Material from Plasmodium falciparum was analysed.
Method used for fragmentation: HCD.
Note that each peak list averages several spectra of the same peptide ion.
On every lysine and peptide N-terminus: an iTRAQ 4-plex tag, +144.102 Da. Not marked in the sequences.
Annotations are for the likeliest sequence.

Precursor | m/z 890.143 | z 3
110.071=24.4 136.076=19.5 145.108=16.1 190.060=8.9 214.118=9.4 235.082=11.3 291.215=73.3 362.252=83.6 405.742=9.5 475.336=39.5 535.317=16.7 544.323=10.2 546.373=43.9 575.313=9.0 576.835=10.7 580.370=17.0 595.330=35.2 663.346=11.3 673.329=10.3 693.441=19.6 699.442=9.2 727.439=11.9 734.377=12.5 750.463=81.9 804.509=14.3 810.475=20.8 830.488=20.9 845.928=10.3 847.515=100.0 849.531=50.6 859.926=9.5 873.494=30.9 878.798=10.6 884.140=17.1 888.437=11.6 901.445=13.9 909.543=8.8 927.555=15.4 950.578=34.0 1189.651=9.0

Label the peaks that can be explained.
{"y2": 362.252, "y6": 750.463, "y1": 291.215, "y7": 849.531, "y4": 546.373, "y3": 475.336, "b7++": 595.330, "y8": 950.578, "Imm-H": 110.071, "b4-H2O": 810.475, "y5": 693.441, "Imm-Y": 136.076, "precursor-H2O+++": 884.140, "b2": 580.370, "y9-H2O++": 535.317, "tag ion": 145.108, "b5": 927.555, "b12-H2O++": 901.445, "b9++": 734.377, "b3": 727.439, "y9++": 544.323, "b11++": 859.926, "b4-H2O++": 405.742, "a3": 699.442, "b7": 1189.651, "b5-H2O": 909.543}

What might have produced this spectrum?
- KYFTVFDYDNHTVGFALAK - 0.99

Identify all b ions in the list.
b2, b3, b5, b7, b9 and b11.

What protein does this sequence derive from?
Plasmepsin I (PMI, Q7KQM4), residues 431 to 449.

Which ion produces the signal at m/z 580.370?
The peak at m/z 580.370 is b2: the first 2 residues (KY), charge 1+.

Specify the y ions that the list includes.
y1, y2, y3, y4, y5, y6, y7, y8 and y9.